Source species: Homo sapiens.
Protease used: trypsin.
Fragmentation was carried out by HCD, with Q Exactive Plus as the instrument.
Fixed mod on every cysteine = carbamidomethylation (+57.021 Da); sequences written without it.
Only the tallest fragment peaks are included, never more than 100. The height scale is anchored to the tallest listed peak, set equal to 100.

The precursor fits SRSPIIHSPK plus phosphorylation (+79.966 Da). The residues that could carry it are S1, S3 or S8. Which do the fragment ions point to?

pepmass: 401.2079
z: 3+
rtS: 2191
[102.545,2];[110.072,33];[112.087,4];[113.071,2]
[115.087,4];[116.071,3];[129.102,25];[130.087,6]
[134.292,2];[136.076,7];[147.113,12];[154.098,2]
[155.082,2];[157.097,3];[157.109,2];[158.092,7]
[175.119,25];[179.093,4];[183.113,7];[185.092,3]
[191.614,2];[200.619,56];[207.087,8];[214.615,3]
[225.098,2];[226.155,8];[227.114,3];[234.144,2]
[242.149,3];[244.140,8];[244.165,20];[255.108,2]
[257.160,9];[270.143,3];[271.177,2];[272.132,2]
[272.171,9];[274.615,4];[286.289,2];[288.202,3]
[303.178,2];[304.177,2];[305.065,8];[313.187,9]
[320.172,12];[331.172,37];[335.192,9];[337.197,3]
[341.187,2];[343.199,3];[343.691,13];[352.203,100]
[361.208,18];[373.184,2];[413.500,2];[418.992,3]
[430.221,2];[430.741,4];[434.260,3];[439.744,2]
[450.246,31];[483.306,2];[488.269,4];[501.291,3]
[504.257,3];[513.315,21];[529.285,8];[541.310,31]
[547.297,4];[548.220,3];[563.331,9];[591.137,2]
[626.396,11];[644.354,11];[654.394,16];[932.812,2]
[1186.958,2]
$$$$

The ion evidence from b3 at 331.172, b5 at 541.310 and b6 at 654.394 matches a modified S8 and not a modification on S3. The signal assigned to b3 at 331.172, b5 at 541.310 and b6 at 654.394 is compatible with S8 and not with S1. site: S8 | peptide: SRSPIIHS(+79.97)PK.

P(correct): 99%
Fragment ions: 331.172 [b3], 110.072 [H immonium], 450.246 [y4-H3PO4], 541.310 [b5], 129.102 [y1-H2O], 513.315 [a5], 244.165 [y2], 654.394 [b6], 147.113 [y1], 626.396 [a6], 313.187 [y3-H3PO4], 563.331 [y5-H3PO4], 244.140 [b2], 226.155 [y2-H2O], 130.087 [y1-NH3], 274.615 [y4++], 430.741 [b8-H3PO4++], 112.087 [R-NH3 immonium], 227.114 [b2-NH3], 157.097 [y3-H3PO4++], 548.220 [y4], 214.615 [b4++], 303.178 [a3]